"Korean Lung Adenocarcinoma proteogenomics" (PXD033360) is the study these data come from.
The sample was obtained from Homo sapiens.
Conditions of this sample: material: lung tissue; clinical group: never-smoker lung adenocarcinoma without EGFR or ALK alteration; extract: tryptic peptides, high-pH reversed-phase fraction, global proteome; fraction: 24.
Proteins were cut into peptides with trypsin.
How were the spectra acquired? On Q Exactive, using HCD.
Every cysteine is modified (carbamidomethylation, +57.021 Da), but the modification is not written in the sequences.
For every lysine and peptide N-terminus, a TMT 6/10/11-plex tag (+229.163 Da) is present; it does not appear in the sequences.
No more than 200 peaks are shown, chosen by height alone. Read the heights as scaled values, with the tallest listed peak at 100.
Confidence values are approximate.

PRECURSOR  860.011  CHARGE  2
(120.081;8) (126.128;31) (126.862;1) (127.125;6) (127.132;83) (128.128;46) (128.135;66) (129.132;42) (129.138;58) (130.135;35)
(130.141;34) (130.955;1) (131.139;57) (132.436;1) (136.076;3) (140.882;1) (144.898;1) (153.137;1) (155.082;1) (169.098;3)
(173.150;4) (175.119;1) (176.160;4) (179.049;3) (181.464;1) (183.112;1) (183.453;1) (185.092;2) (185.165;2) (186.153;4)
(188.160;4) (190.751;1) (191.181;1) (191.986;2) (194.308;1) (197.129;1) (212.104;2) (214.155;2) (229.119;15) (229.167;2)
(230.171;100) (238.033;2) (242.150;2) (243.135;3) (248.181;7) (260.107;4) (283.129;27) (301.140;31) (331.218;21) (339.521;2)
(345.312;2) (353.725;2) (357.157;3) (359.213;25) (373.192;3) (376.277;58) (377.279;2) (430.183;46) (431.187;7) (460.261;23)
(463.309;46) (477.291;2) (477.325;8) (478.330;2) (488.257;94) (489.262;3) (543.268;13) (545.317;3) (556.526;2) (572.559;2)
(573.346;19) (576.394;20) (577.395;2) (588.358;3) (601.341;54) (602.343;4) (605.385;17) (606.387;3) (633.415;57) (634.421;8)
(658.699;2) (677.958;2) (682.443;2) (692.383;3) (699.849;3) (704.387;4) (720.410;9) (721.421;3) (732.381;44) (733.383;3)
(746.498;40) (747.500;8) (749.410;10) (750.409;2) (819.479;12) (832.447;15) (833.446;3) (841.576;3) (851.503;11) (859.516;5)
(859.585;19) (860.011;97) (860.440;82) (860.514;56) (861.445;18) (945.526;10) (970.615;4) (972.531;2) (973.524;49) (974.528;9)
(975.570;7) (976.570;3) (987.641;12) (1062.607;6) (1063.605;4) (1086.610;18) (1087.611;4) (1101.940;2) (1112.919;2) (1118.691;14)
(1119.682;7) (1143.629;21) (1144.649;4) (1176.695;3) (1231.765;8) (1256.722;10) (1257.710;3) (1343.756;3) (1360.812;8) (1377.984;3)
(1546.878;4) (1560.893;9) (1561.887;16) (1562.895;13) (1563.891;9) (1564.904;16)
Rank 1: EELMQLLGLSK, firm, 99%
Mods: only the fixed ones | Protein match: tRNA (guanine(37)-N(1))-methyltransferase (TRMT5, Q32P41) | Taxon: Homo sapiens | Residues whose order the peaks leave open: Q5-L6
Annotated peaks: reporter at 126.128, reporter at 127.125, reporter at 127.132, reporter at 128.128, reporter at 128.135, reporter at 129.132, reporter at 129.138, reporter at 130.135, reporter at 130.141, reporter at 131.139, int QL-CO at 214.155, intact tag at 230.171, int QL at 242.150, int EL at 243.135, int MQ at 260.107, a1 at 331.218, b1 at 359.213, int LMQ at 373.192, y1 at 376.277, y1 M+1 at 377.279, a2 at 460.261, y2 at 463.309, b2 at 488.257, b2 M+1 at 489.262, a3 at 573.346, y3 at 576.394, y3 M+1 at 577.395, b3 at 601.341, b3 M+1 at 602.343, y4 at 633.415, y4 M+1 at 634.421, a4 at 704.387, b4 at 732.381, b4 M+1 at 733.383, y5 at 746.498, y5 M+1 at 747.500, y6-H2O at 841.576, p-NH3 2+ at 851.503, p 2+ at 860.011, p 2+ M+1 at 860.514, a6 at 945.526, y7-NH3 at 970.615, b6 at 973.524, b6 M+1 at 974.528, y7 at 987.641, b7 at 1086.610, b7 M+1 at 1087.611, y8 at 1118.691, b8 at 1143.629, y9 at 1231.765, b9 at 1256.722, b10 at 1343.756, y10 at 1360.812